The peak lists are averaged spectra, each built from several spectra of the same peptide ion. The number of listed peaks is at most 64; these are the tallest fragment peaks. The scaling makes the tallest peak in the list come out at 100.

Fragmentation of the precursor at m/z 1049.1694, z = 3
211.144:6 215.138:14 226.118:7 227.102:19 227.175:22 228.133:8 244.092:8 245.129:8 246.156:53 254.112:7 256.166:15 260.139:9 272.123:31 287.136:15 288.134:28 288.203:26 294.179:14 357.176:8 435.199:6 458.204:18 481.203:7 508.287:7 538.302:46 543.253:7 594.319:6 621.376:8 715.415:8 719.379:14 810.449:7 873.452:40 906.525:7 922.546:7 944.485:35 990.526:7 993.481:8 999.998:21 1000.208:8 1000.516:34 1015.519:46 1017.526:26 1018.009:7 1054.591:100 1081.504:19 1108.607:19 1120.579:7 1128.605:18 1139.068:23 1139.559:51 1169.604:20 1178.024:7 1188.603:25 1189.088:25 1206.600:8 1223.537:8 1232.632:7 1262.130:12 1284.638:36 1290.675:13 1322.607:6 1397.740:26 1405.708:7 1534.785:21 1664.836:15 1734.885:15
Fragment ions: 246.156 [y2 +AR] | 294.179 [y5 2+ +IID] | 715.415 [y6 +Q] | 1054.591 [y9 +PEI] | 1169.604 [y10 +D] | 1284.638 [y11 +D] | 1397.740 [y12 +I] | 1534.785 [y13 +H] | 1734.885 [y15 +AE] | 1017.526 [y17 2+ +WL] | 1139.068 [y20 2+ +GAD] | 1188.603 [y21 2+ +V] | 1262.130 [y22 2+ +F] | 1405.708 [y24 2+ +TW] | 272.123 [b3-CH4SO] | 228.133 [int. VGA] | 244.092 [int. GAD] | 435.199 [int. TWF] | 481.203 [int. HIDD] | 1139.559 [y20 2+ isotope] | 1189.088 [y21 2+ isotope]
Rank 1: M[Oxidation]STTWFVGADWLAEHIDDPEIQIIDAR
Conf.: 0.90
Other possibilities: MSTTW[Oxidation]FVGADWLAEHIDDPEIQIIDAR - 0.10
Modifications: oxidation on M1
Monoisotopic mass: 3144.4863 Da
Protein match: 3-mercaptopyruvate sulfurtransferase (sseA, P31142)
Stretches of unproven order: M1-T3, T4-W5, G8-D10, W11-L12, A13-E14, P19-I21, I23-D25, A26-R27

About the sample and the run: In terms of species, the sample is from Escherichia coli. Precursors were fragmented using HCD.